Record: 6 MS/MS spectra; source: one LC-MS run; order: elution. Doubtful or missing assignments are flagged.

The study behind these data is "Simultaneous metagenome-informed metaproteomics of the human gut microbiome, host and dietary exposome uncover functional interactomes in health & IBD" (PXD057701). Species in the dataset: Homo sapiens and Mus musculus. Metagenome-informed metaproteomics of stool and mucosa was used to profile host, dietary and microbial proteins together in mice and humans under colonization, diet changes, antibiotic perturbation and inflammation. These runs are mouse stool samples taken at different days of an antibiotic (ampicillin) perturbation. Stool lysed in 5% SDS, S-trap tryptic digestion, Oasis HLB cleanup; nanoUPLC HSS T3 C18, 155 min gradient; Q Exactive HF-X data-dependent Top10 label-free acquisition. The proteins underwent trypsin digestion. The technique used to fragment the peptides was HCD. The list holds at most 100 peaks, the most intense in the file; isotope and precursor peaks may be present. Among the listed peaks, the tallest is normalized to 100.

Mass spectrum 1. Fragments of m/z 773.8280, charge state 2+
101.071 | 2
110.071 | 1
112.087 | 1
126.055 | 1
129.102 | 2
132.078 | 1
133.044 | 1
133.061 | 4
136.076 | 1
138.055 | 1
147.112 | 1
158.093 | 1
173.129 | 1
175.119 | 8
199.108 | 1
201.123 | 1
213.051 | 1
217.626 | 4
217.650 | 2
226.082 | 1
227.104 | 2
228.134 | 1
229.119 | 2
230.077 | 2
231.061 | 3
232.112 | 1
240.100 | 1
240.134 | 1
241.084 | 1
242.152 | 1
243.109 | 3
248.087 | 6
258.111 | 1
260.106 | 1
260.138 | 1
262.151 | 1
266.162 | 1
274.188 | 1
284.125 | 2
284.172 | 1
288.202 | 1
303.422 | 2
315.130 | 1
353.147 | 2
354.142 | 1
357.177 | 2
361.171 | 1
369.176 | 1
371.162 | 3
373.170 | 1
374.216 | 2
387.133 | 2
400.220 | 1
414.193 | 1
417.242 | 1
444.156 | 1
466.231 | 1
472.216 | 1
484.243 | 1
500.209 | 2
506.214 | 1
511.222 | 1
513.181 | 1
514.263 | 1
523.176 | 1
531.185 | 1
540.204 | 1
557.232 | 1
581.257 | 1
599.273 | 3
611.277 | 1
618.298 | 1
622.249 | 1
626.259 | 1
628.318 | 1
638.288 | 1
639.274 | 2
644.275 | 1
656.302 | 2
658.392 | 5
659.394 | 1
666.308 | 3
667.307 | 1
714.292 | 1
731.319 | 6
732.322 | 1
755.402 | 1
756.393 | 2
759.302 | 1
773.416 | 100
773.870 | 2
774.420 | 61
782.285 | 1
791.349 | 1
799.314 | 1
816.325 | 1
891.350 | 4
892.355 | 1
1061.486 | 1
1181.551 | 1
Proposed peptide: NQQEGVC[+57.0215]PEGSIDN
How sure: 0.99
Modifications: carbamidomethylation on C7; Formula: C60H95N19O27S; Theoretical neutral mass: 1545.6366 Da; Explained intensity: 20%; Protein: Serotransferrin (Tf, Q921I1); Termini: one end was not made by the enzyme; Order not shown by the fragments: N1-Q2, P8-S11
Marked peaks:
- 133.061: y1
- 248.087: y2
- 361.171: y3
- 731.319: y7
- 891.350: y8
- 243.109: b2
- 371.162: b3
- 500.209: b4
- 557.232: b5
- 656.302: b6
- 816.325: b7
- 230.077: y2-18
- 231.061: y2-17
- 714.292: y7-17
- 226.082: b2-17
- 354.142: b3-17
- 540.204: b5-17
- 638.288: b6-18
- 639.274: b6-17
- 799.314: b7-17
- 472.216: a4
- 284.125: internal PEG
- 315.130: internal QEG
- 373.170: internal GSID
- 387.133: internal C[+57.0215]PE
- 444.156: internal C[+57.0215]PEG
- 484.243: internal PEGSI
- 101.071: immonium Q
- 133.044: immonium C(cam)
- 732.322: y7+i
- 892.355: y8+i

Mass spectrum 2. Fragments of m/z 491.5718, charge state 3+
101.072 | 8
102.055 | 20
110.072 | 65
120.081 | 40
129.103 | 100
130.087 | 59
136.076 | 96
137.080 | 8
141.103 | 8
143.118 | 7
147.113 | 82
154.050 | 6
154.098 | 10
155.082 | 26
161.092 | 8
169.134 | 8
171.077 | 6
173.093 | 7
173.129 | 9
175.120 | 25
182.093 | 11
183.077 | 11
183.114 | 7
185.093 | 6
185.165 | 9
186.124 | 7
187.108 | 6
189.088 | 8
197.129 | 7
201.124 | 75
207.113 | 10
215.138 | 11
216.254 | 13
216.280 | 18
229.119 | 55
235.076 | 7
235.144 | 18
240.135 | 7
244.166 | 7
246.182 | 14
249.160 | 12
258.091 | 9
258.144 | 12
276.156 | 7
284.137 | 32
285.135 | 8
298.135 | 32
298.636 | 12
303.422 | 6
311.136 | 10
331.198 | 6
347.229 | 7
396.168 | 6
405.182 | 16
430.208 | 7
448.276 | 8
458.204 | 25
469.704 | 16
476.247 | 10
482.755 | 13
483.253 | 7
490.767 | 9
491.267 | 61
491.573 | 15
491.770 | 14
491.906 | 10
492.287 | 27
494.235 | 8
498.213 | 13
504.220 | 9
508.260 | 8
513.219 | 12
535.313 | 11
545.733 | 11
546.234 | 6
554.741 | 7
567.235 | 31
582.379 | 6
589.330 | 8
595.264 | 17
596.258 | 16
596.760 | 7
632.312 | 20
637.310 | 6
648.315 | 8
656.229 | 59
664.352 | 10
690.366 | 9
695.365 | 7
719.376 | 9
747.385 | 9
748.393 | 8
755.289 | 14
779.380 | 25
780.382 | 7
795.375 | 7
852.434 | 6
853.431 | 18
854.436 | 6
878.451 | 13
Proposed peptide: QAE[-18.0106]FHVDESTTVK
How sure: 0.85
Competing matches: other (0.15)
Modifications: dehydration on E3; Formula: C64H97N17O23; Theoretical neutral mass: 1471.6943 Da; Explained intensity: 41%; Protein: Alpha-1-antitrypsin 1-5 (Serpina1e, Q00898); Order not shown by the fragments: Q1-A2
Marked peaks:
- 147.113: y1
- 246.182: y2
- 347.229: y3
- 448.276: y4
- 535.313: y5
- 664.352: y6
- 779.380: y7
- 878.451: y8
- 508.260: y9^2
- 637.310: y11^2
- 311.136: b3
- 458.204: b4
- 595.264: b5
- 298.135: b5^2
- 405.182: b7^2
- 469.704: b8^2
- 513.219: b9^2
- 129.103: y1-18
- 130.087: y1-17
- 182.093: b2-18
- 183.077: b2-17
- 504.220: b9-18^2
- 554.741: b10-18^2
- 101.072: a1
- 430.208: a4
- 491.573: precursor^3
- 396.168: internal E[-18.0106]FH
- 102.055: immonium E
- 110.072: immonium H
- 120.081: immonium F
- 298.636: b5^2+i
- 491.906: precursor^3+i
- 780.382: y7+i

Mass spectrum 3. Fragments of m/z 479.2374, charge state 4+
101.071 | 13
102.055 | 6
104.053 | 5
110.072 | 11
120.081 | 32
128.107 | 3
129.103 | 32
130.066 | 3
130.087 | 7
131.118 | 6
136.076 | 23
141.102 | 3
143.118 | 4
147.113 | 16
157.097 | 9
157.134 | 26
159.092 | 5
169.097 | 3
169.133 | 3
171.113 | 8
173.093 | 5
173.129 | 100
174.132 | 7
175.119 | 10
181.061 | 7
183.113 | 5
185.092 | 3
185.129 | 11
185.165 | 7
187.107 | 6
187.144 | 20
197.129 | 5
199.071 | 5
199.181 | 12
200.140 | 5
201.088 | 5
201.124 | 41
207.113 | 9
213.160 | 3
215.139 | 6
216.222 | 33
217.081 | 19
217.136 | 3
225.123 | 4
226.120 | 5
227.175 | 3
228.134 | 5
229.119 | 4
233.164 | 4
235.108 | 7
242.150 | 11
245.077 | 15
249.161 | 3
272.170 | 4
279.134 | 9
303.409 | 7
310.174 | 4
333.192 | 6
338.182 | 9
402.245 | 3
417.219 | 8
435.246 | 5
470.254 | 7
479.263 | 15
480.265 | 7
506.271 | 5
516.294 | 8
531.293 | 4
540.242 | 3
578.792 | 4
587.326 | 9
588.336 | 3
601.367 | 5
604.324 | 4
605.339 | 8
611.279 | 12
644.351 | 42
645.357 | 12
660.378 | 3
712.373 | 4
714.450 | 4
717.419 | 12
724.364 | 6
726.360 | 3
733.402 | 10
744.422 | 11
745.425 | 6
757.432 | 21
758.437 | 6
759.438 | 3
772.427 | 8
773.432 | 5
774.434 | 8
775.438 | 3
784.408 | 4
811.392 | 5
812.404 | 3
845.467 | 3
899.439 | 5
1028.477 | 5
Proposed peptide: SLDEEAIKEN[+0.9840]NSIHWK
How sure: 0.85
Competing matches: SLDEEAIKENN[+0.9840]SIHWK (0.10)
Modifications: deamidation on N10; Formula: C83H128N22O30; Theoretical neutral mass: 1912.9167 Da; Explained intensity: 29%; Order not shown by the fragments: S1-L2, D3-I7, N11-I13
Marked peaks (top candidate):
- 147.113: y1
- 333.192: y2
- 470.254: y3
- 784.408: y6
- 899.439: y7
- 1028.477: y8
- 578.792: y9^2
- 201.124: b2
- 129.103: y1-18
- 130.087: y1-17
- 183.113: b2-18
- 173.129: a2
- 338.182: internal SIH
- 102.055: immonium E
- 110.072: immonium H
- 159.092: immonium W
- 174.132: a2+i

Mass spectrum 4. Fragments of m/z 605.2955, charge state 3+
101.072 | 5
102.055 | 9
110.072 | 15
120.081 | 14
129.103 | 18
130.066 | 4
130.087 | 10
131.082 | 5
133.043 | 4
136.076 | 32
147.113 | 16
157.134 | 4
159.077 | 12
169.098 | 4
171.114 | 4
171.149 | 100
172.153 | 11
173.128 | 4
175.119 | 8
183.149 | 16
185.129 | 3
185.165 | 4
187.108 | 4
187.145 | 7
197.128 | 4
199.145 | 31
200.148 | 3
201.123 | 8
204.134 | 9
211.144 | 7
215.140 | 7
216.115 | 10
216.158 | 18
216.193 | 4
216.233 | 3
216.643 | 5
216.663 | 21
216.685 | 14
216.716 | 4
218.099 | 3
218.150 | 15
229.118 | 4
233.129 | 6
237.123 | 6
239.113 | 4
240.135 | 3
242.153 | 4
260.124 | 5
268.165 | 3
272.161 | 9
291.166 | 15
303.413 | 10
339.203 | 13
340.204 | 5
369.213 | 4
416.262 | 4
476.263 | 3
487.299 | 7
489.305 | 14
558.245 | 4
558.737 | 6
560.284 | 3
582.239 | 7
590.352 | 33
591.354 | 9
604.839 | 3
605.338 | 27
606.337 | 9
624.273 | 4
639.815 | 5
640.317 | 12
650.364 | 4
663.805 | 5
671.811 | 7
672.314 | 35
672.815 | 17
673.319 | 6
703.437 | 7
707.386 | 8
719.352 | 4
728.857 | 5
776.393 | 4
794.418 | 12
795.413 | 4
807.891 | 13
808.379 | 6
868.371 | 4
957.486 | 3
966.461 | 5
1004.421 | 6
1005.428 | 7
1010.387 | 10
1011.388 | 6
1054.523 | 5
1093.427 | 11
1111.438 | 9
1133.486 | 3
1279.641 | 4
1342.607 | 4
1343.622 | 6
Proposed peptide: C[+39.9949]TVTHPESDTLTGTIAK
How sure: 0.70
Competing matches: other (0.30)
Marked peaks:
- 147.113: y1
- 218.150: y2
- 216.643: y4^2
- 489.305: y5
- 590.352: y6
- 703.437: y7
- 582.239: b5
- 1010.387: b9
- 1111.438: b10
- 129.103: y1-18
- 130.087: y1-17
- 201.123: y2-17
- 1093.427: b10-18
- 102.055: immonium E
- 110.072: immonium H
- 591.354: y6+i
- 1011.388: b9+i

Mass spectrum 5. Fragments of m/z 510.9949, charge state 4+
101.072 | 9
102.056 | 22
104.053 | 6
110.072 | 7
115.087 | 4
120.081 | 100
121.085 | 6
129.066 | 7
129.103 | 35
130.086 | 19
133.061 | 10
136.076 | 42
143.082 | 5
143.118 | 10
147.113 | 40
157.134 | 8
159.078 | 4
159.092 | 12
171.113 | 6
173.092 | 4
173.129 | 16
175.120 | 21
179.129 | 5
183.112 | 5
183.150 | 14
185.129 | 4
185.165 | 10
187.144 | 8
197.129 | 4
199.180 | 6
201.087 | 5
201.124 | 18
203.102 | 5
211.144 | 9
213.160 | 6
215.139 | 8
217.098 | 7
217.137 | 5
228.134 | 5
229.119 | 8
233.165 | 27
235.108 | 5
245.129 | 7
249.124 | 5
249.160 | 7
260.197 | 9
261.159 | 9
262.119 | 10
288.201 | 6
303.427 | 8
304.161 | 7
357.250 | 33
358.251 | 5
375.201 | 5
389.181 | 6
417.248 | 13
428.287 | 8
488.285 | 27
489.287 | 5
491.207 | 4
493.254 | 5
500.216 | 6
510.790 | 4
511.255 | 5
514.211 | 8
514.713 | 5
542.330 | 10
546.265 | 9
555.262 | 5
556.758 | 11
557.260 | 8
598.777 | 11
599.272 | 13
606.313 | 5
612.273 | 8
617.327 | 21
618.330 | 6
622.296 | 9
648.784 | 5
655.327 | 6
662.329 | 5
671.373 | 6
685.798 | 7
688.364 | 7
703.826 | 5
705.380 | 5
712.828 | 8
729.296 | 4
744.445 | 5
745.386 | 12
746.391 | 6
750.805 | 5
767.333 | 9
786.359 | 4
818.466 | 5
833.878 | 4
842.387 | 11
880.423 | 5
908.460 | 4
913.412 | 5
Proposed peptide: IFNNGADLSGITEENAPLK and a calcium ion in place of two protons (+37.947 Da), position not fixed by the fragments
How sure: 0.90
Marked peaks:
- 147.113: y1
- 260.197: y2
- 357.250: y3
- 179.129: y3^2
- 428.287: y4
- 542.330: y5
- 671.373: y6
- 555.262: y10^2
- 598.777: y11^2
- 712.828: y13^2
- 833.878: y16^2
- 261.159: b2
- 375.201: b3
- 546.265: b5
- 129.103: y1-18
- 130.086: y1-17
- 703.826: y13-18^2
- 233.165: a2
- 102.056: immonium E
- 120.081: immonium F
- 121.085: immonium F+i
- 358.251: y3+i

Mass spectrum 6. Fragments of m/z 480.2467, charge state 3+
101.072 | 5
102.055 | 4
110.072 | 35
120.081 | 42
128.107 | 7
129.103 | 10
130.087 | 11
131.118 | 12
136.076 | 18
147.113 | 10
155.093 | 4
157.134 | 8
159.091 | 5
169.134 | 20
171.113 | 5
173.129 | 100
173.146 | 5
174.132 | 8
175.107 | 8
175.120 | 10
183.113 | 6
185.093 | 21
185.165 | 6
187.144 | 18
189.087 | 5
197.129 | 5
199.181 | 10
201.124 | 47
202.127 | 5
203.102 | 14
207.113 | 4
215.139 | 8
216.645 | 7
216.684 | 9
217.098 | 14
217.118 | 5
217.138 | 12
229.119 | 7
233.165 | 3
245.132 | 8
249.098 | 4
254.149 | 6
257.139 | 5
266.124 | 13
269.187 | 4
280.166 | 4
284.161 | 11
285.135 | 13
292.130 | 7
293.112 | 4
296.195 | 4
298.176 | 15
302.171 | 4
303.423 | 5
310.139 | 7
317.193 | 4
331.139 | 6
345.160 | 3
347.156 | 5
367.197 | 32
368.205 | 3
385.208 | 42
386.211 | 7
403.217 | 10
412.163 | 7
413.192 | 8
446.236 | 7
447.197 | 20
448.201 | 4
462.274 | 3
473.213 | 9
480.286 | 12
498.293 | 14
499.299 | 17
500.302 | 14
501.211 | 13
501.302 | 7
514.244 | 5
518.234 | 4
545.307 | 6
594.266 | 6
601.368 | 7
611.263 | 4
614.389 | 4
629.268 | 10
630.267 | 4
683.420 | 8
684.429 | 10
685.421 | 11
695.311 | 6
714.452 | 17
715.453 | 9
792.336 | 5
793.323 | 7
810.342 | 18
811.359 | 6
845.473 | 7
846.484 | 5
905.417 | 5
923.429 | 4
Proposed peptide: SITTIIDTFHQY
How sure: 0.99
Modifications: none; Formula: C66H99N15O21; Theoretical neutral mass: 1437.7140 Da; Explained intensity: 56%; Protein: Protein S100-A9 (S100a9, P31725); Termini: one end was not made by the enzyme; Order not shown by the fragments: S1-I2, Q11-Y12
Marked peaks:
- 310.139: y2
- 447.197: y3
- 594.266: y4
- 695.311: y5
- 810.342: y6
- 923.429: y7
- 201.124: b2
- 302.171: b3
- 403.217: b4
- 845.473: b8
- 292.130: y2-18
- 293.112: y2-17
- 792.336: y6-18
- 793.323: y6-17
- 905.417: y7-18
- 183.113: b2-18
- 284.161: b3-18
- 385.208: b4-18
- 498.293: b5-18
- 173.129: a2
- 175.107: internal TT-28
- 185.093: internal TT-18
- 187.144: internal IT-28
- 197.129: internal IT-18
- 203.102: internal TT
- 215.139: internal IT
- 229.119: internal ID
- 257.139: internal FH-28
- 266.124: internal HQ
- 285.135: internal FH
- 413.192: internal FHQ
- 501.211: internal DTFH
- 514.244: internal TFHQ
- 101.072: immonium Q
- 110.072: immonium H
- 120.081: immonium F
- 136.076: immonium Y
- 174.132: a2+i
- 202.127: b2+i
- 386.211: b4-18+i
- 448.201: y3+i
- 846.484: b8+i